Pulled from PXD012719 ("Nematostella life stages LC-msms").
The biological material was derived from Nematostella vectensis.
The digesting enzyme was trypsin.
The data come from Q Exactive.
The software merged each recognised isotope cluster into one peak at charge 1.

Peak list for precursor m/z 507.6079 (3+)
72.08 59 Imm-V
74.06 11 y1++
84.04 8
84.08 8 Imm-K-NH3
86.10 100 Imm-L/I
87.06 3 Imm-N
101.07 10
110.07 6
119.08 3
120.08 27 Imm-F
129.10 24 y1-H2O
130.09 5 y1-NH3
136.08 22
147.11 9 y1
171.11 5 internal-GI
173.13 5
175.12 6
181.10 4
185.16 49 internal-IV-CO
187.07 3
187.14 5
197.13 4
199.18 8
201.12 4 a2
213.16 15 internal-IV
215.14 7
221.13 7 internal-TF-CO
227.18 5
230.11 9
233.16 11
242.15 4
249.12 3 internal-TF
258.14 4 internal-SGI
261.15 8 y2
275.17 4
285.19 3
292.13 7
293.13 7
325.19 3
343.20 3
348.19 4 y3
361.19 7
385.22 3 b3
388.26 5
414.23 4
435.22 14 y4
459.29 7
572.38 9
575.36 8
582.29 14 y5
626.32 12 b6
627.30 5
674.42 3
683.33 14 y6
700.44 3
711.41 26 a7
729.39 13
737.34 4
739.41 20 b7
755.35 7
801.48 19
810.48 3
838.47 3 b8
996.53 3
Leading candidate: IDRPSGIVTFSSNK
Estimated confidence: 0.99
Elemental formula: C66H109N19O22
Calculated monoisotopic mass: 1519.7995 Da
Precursor mass error: +1.6 ppm
Share of listed intensity explained: 65%
Cleavages seen: 9 of 13
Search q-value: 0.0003
Measured neutral mass: 1519.802 Da